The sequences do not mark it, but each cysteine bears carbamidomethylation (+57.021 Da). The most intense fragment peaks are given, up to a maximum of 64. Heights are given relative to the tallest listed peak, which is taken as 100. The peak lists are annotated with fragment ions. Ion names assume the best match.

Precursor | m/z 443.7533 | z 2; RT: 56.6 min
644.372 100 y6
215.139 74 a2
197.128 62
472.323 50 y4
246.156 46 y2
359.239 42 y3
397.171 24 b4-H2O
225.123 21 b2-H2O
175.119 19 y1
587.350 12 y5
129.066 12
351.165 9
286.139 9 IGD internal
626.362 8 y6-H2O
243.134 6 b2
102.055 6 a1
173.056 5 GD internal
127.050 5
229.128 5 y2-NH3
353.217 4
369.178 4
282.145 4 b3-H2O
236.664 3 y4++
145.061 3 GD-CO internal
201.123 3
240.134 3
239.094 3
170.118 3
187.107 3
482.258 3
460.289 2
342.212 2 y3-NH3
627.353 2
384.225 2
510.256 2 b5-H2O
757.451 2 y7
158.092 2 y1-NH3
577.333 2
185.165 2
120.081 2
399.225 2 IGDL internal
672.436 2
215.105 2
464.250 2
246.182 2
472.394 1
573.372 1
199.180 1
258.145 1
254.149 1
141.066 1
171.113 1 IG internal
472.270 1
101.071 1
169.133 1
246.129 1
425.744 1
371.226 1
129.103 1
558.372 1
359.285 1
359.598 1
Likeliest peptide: EIGDLIAR (prob. 0.99)
Formula: C38H67N11O13 | Monoisotopic mass: 885.4920 Da | Precursor error: +0.1 ppm | Cleavages seen: 7 of 7 | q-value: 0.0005 | Order not fixed by the main ion series: none

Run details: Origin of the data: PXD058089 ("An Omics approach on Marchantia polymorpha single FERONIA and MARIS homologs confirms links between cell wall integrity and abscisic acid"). The sample analysed here came from Marchantia polymorpha. Conditions of this sample: run type: fraction series; material: thallus with rhizoids; pooled conditions: Tak-1, Tak-2, Mpfer-1, Mpmri-1; extract: strong cation exchange fractionation; fraction: SCX fraction 5. The protease here was trypsin. Instrument: Q Exactive Plus; fragmentation: HCD.